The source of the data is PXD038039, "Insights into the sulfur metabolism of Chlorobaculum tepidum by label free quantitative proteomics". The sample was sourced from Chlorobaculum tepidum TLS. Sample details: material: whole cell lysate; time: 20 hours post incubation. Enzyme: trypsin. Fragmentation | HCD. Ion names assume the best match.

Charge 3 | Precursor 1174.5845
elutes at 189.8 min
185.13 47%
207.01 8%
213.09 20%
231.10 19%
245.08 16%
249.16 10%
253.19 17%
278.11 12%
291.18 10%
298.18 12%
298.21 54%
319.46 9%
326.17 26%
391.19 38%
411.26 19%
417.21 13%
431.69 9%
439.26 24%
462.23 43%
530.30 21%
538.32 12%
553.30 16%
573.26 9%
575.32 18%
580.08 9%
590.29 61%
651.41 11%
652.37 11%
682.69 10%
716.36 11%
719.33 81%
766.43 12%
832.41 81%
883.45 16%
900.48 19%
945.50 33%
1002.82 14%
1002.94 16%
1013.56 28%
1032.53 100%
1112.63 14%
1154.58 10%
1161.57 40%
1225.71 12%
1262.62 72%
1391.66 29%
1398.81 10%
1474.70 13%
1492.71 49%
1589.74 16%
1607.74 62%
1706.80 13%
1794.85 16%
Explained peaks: 185.13 = b2; 213.09 = int PD; 231.10 = int TE; 245.08 = int DE; 278.11 = int YN; 298.21 = b3; 326.17 = int PDI; 391.19 = y3; 439.26 = int PDIL; 462.23 = y4; 538.32 = int PDILV; 573.26 = y5-NH3; 575.32 = b5; 590.29 = y5; 651.41 = int PDILVL; 719.33 = y6; 832.41 = y7; 883.45 = b8-NH3; 900.48 = b8; 945.50 = y8; 1013.56 = b9; 1032.53 = y9; 1112.63 = b10; 1161.57 = y10; 1225.71 = b11; 1262.62 = y11; 1391.66 = y12; 1474.70 = y13-H2O; 1492.71 = y13; 1589.74 = y14-H2O; 1607.74 = y14; 1706.80 = y15
Possible peptides: {"ALLYNPDILVLDEATSSVDTETESLIEQATDR": 0.99}
Monoisotopic mass: 3520.7308 Da
Mass error: +0.2 ppm
Share of listed intensity explained: 80%
Bond coverage: 20 of 31
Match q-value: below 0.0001
Protein match: ABC transporter, ATP-binding protein (CT0259, Q8KFR3)
Position in protein: 513-544
Taxon: Chlorobaculum tepidum
Precursor neutral mass: 3520.732 Da
Order not fixed by the main ion series: A1-L2, Y4-N5, P6-I8, D12-S17, T30-R32